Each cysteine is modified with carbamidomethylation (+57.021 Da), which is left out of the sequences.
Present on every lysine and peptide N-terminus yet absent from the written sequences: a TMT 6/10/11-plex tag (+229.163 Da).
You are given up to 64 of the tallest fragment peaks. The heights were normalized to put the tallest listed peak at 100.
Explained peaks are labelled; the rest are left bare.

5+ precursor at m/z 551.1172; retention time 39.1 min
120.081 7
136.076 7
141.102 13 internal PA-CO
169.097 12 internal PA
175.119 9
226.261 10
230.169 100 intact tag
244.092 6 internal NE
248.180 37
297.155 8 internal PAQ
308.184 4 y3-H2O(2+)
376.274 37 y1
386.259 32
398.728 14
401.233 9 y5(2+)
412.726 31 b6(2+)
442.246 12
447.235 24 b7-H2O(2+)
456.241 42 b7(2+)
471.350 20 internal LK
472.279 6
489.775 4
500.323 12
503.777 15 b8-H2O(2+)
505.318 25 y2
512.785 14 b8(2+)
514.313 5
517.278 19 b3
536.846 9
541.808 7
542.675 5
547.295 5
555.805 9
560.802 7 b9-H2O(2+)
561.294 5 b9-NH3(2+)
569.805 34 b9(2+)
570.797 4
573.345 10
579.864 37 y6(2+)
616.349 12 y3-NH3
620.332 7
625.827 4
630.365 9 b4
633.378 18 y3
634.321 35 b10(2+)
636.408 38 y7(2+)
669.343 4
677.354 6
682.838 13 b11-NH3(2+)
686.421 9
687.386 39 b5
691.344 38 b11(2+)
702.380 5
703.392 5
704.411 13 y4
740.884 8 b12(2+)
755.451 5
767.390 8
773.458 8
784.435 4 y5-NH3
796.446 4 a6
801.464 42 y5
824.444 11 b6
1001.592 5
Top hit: ASELGHSLNENVLKPAQEK
ID confidence: 99%
Modifications: only the fixed ones; Molecular formula: C112[13C]12H206N29[15N]3O37; Calculated monoisotopic mass: 2750.5535 Da; Error: -1.4 ppm; Intensity explained: 73%; Bonds covered: 16 of 18; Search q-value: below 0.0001; Source protein: ADP-ribosylation factor GTPase-activating protein 1 (ARFGAP1, Q8N6T3); Order not shown by the fragments: A1-E3

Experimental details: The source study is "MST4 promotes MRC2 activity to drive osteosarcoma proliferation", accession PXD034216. The biological material was derived from Homo sapiens. Experimental condition: strain: SaOS-2; material: osteosarcoma cells; tmt mix: MST4 overexpression and empty vector control, three replicates each. Enzymatic digestion was performed using trypsin. Mass spectrometer Orbitrap Fusion, fragmentation HCD.